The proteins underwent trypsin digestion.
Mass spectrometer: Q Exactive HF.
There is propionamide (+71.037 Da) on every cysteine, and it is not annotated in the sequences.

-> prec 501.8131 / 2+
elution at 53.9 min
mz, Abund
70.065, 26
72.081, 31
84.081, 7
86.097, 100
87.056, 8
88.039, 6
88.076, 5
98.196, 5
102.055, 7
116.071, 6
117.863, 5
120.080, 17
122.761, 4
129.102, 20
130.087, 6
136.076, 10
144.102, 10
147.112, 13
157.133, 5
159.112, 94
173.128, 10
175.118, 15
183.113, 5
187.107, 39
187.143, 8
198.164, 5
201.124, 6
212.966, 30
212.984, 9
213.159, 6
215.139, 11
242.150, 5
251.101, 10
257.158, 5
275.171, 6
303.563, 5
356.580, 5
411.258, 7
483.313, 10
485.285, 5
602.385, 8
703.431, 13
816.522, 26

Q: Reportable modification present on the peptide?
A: No, there is none to report.

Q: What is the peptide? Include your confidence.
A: SVLTTLIQK, almost certain

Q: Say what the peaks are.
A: 147.112 [y1] | 275.171 [y2] | 602.385 [y5] | 703.431 [y6] | 816.522 [y7] | 187.107 [b2] | 129.102 [y1-18] | 130.087 [y1-17] | 257.158 [y2-18] | 159.112 [a2] | 187.143 [internal LT-28] | 213.159 [internal VL] | 215.139 [internal LT] | 242.150 [internal IQ] | 72.081 [Imm-V] | 84.081 [Imm-K-17] | 86.097 [Imm-L/I]